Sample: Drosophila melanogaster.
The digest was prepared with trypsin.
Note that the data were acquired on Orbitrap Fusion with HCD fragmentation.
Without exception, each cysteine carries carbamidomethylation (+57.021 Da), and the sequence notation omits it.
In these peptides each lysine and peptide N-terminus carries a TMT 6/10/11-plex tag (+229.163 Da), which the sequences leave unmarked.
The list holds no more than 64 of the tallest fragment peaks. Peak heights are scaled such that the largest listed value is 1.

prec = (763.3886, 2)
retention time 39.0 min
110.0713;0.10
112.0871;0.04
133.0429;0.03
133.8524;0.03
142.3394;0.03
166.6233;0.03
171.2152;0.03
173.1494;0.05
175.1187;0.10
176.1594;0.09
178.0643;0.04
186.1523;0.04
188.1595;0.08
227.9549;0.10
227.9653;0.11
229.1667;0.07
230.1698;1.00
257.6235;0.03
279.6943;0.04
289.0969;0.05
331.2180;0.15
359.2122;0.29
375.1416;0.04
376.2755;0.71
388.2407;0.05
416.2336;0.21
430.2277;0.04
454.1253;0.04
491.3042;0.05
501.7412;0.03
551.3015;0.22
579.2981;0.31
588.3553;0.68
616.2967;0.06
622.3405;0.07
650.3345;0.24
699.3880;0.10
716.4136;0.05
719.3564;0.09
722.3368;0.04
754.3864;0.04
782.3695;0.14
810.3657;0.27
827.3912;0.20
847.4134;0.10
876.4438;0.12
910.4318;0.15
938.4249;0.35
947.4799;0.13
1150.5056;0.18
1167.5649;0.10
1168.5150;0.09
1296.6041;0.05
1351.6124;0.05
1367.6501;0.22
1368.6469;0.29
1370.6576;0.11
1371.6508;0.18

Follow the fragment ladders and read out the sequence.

In neutral form, the 2+ precursor at m/z 763.3886 has a mass of 1524.763 Da.

y ladder, starting at 19.018 for water plus a proton, read from the C-terminus:
y1 376.2755: +357.2577 = K(+229.16)
y2 491.3042: +115.0287 = D
y3 588.3553: +97.0511 = P
y4 716.4136: +128.0583 = Q
y5 876.4438: +160.0302 = C(+57.02)
y6 947.4799: +71.0361 = A
y8 1167.5649: +220.0850 = a gap (could be G + Y, in either order)
The gap from the last y ion to the whole peptide (MH+) is 358.21, which corresponds to E with the terminal +229.16

b series, reading in from the N-terminus, initial value a proton (1.007):
b1 359.2122: +358.2049 = E with the terminal +229.16
b2 416.2336: +57.0214 = G
b3 579.2981: +163.0645 = Y
b4 650.3345: +71.0364 = A
b5 810.3657: +160.0312 = C(+57.02)
b6 938.4249: +128.0592 = Q
b8 1150.5056: +212.0807 = a gap (could be D + P, in either order)
Beyond the last b ion, up to the whole peptide (MH+, less water): 357.25 = K(+229.16)

The spectrum is assigned to EGYACQPDK, calculated mass 1524.765 Da.

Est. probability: 99%
Fragment assignments:
376.2755 → y1
491.3042 → y2
588.3553 → y3
716.4136 → y4
876.4438 → y5
947.4799 → y6
1167.5649 → y8
359.2122 → b1
416.2336 → b2
579.2981 → b3
650.3345 → b4
810.3657 → b5
938.4249 → b6
1150.5056 → b8
699.3880 → y4-NH3
331.2180 → a1
388.2407 → a2
551.3015 → a3
622.3405 → a4
782.3695 → a5
910.4318 → a6
754.3864 → parent-H2O++
289.0969 → internal CQ
133.0429 → C(cam) immonium
230.1698 → intact tag